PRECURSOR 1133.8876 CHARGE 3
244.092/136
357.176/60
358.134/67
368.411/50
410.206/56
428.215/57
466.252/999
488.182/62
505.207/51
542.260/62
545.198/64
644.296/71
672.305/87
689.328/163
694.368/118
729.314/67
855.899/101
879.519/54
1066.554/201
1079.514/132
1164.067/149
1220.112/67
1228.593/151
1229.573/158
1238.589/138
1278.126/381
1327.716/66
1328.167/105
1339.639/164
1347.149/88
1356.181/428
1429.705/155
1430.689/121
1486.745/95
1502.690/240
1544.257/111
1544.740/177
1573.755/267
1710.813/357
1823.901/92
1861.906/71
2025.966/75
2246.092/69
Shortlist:
#1 ALQDNFGVVEGLMTTIHAYTGDQMILDGPHR (prob. 0.99)
Theoretical neutral mass: 3398.6387 Da
Mass error: +0.7 ppm
Intensity explained: 82%
Backbone bonds with an ion: 18 of 30
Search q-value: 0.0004
Protein match: Glyceraldehyde-3-phosphate dehydrogenase (gap, A0A0H2ZNS0)
Position in protein: 162-192
Taxon: Streptococcus pneumoniae
Assigned peaks:
244.092/136 [internal-QD]
357.176/60 [internal-LQD]
358.134/67 [?]
368.411/50 [?]
410.206/56 [b4-H2O]
428.215/57 [b4]
466.252/999 [y4]
488.182/62 [?]
505.207/51 [internal-QDNF]
542.260/62 [b5]
545.198/64 [?]
644.296/71 [?]
672.305/87 [b6-NH3]
689.328/163 [b6]
694.368/118 [y6]
729.314/67 [b7-NH3]
855.899/101 [y15(2+)]
879.519/54 [?]
1066.554/201 [y9]
1079.514/132 [?]
1164.067/149 [y21(2+)]
1220.112/67 [?]
1228.593/151 [y22(2+)]
1229.573/158 [?]
1238.589/138 [y11]
1278.126/381 [y23(2+)]
1327.716/66 [?]
1328.167/105 [?]
1339.639/164 [y12]
1347.149/88 [y25-H2O(2+)]
1356.181/428 [y25(2+)]
1429.705/155 [y26(2+)]
1430.689/121 [?]
1486.745/95 [y27(2+)]
1502.690/240 [y13]
1544.257/111 [y28(2+)]
1544.740/177 [b29(2+)]
1573.755/267 [y14]
1710.813/357 [y15]
1823.901/92 [y16]
1861.906/71 [?]
2025.966/75 [y18]
2246.092/69 [?]

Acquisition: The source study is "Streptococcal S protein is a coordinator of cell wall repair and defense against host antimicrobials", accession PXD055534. Species of origin: Streptococcus pneumoniae D39. Sample details: strain: D39; material: cell lysate; medium: C+Y medium; time: exponential phase (OD600 0.2); extract: GFP-Trap pull-down. Protease: trypsin. The instrument used was Orbitrap Exploris 480.